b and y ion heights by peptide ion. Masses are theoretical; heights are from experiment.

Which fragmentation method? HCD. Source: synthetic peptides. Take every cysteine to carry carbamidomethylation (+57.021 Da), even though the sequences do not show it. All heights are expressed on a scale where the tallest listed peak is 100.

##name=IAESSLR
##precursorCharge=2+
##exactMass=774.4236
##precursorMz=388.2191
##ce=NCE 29
ProductMz,RA,ion
175.1190,17.0,y1+
185.1284,23.0,b2+
288.2030,3.0,y2+
375.2350,5.0,y3+
462.2671,33.0,y4+
591.3097,79.0,y5+
662.3468,100.0,y6+

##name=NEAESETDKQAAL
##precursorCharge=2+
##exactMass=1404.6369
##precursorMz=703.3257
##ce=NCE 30
ProductMz,RA,ion
132.1019,13.0,y1+
203.1390,27.0,y2+
244.0928,100.0,b2+
315.1299,54.0,b3+
444.1725,28.0,b4+
530.3297,7.0,y5+
531.2045,5.0,b5+
566.7413,19.0,b10++
602.2598,14.0,b11++
645.3566,7.0,y6+
746.4043,18.0,y7+
875.4469,12.0,y8+
876.3218,8.0,b8+
962.4789,33.0,y9+
1004.4167,10.0,b9+
1091.5215,22.0,y10+
1132.4753,10.0,b10+
1162.5586,19.0,y11+
1203.5125,16.0,b11+

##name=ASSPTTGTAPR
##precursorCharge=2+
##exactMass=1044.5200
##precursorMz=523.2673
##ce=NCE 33
ProductMz,RA,ion
159.0764,6.0,b2+
175.1190,2.0,y1+
272.1717,9.0,y2+
301.6665,2.0,y6++
343.2088,5.0,y3+
352.1903,2.0,y7++
400.7167,100.0,y8++
444.2327,22.0,y9++
501.2780,53.0,y5+
602.3256,66.0,y6+
703.3734,44.0,y7+
800.4261,59.0,y8+
887.4581,14.0,y9+
974.4902,2.0,y10+

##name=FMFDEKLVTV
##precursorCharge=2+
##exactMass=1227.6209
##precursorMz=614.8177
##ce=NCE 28
ProductMz,RA,ion
118.0863,16.0,y1+
219.1339,65.0,y2+
279.1162,58.0,b2+
318.2024,2.0,y3+
426.1846,4.0,b3+
475.7633,3.0,y8++
541.2115,3.0,b4+
541.2836,3.0,y9++
556.2783,3.0,b9++
559.3813,8.0,y5+
670.2542,5.0,b5+
688.4240,14.0,y6+
798.3491,6.0,b6+
803.4509,28.0,y7+
911.4332,30.0,b7+
950.5193,100.0,y8+
1010.5016,43.0,b8+
1081.5598,14.0,y9+
1111.5492,9.0,b9+

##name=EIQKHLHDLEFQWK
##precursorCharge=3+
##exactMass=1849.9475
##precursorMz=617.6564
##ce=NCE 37
ProductMz,RA,ion
147.1128,70.0,y1+
231.1290,75.0,y3++
243.1339,36.0,b2+
333.1921,100.0,y2+
371.1925,14.0,b3+
461.2507,14.0,y3+
501.2618,18.0,b8++
551.7695,16.0,y8++
557.8038,6.0,b9++
608.3191,50.0,y4+
622.3251,19.0,b10++
676.8409,13.0,y10++
695.8593,5.0,b11++
737.3617,23.0,y5+
740.8884,4.0,y11++
749.4304,12.0,b6+
850.4457,32.0,y6+
965.4727,41.0,y7+
1001.5163,5.0,b8+
1102.5316,34.0,y8+
1114.6003,4.0,b9+
1215.6157,12.0,y9+
1352.6746,5.0,y10+

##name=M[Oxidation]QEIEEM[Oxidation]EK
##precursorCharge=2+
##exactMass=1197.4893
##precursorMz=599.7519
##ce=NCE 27
ProductMz,RA,ion
147.1128,8.0,y1+
276.1013,74.0,b2+
276.1554,7.0,y2+
341.1416,10.0,y5++
397.6837,2.0,y6++
405.1439,53.0,b3+
423.1908,14.0,y3+
518.2279,21.0,b4+
526.2343,3.0,y8++
552.2334,30.0,y4+
647.2705,6.0,b5+
681.2760,77.0,y5+
794.3600,94.0,y6+
923.4026,100.0,y7+
1051.4612,13.0,y8+

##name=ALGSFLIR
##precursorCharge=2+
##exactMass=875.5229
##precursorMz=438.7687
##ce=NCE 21
ProductMz,RA,ion
175.1190,2.0,y1+
185.1284,33.0,b2+
242.1499,4.0,b3+
288.2030,2.0,y2+
329.1819,2.0,b4+
401.2871,4.0,y3+
403.2502,6.0,y7++
548.3555,8.0,y4+
635.3875,7.0,y5+
692.4090,100.0,y6+
805.4930,2.0,y7+

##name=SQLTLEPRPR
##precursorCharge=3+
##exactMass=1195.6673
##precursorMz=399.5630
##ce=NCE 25
ProductMz,RA,ion
216.0979,22.0,b2+
263.1664,26.0,y4++
272.1717,1.0,y2+
327.6877,2.0,y5++
329.1819,1.0,b3+
384.2298,7.0,y6++
434.7536,35.0,y7++
491.2956,100.0,y8++
525.3256,4.0,y4+
555.3250,2.0,y9++

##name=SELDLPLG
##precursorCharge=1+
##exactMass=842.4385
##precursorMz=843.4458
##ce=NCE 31
ProductMz,RA,ion
189.1234,7.0,y2+
217.0819,35.0,b2+
286.1761,100.0,y3+
330.1660,11.0,b3+
399.2602,9.0,y4+
445.1929,45.0,b4+
558.2770,8.0,b5+
655.3297,4.0,b6+

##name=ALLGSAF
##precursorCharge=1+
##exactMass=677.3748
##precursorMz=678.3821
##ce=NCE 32
ProductMz,RA,ion
166.0863,25.0,y1+
185.1284,100.0,b2+
237.1234,45.0,y2+
298.2125,27.0,b3+
324.1554,9.0,y3+
355.2340,19.0,b4+
381.1768,13.0,y4+
442.2660,15.0,b5+
494.2609,29.0,y5+
513.3031,11.0,b6+

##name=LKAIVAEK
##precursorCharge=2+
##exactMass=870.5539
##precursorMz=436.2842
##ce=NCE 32
ProductMz,RA,ion
147.1128,14.0,y1+
242.1863,11.0,b2+
276.1554,11.0,y2+
313.2234,6.0,b3+
347.1925,24.0,y3+
379.7422,22.0,y7++
426.3075,1.0,b4+
446.2609,23.0,y4+
559.3450,19.0,y5+
630.3821,100.0,y6+
758.4771,19.0,y7+